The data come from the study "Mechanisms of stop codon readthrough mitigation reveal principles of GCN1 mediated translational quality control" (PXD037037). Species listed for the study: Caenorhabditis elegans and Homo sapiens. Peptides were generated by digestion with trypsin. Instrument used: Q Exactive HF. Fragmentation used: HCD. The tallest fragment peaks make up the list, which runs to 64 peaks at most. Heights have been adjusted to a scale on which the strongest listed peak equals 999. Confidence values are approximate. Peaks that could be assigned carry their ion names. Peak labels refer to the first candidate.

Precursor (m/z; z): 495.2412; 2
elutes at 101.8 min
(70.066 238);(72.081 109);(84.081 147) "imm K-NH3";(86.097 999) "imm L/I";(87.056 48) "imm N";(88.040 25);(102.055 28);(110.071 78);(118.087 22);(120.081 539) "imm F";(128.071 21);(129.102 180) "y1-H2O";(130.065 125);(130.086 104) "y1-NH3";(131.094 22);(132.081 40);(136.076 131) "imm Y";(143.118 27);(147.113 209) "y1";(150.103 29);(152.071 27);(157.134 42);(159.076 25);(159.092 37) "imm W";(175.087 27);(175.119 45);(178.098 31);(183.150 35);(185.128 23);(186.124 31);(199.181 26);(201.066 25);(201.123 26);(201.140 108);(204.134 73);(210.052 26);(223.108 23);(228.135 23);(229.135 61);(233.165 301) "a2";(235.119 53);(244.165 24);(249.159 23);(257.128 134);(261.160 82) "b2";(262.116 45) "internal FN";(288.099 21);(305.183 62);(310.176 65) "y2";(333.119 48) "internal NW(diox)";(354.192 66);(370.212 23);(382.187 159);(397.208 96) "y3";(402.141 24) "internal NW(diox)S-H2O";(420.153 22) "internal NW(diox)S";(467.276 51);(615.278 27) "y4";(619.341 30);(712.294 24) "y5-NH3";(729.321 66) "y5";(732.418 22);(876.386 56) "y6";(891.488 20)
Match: LFNW(diox)SYK
Match confidence: high
Lower-ranked matches: -
Precursor error: +2.4 ppm
Matched intensity: 60%
Protein: C-type lectin domain-containing protein (clec-266, H2KZ07)
Protein's organism: Caenorhabditis elegans
Observed mass: 988.468 Da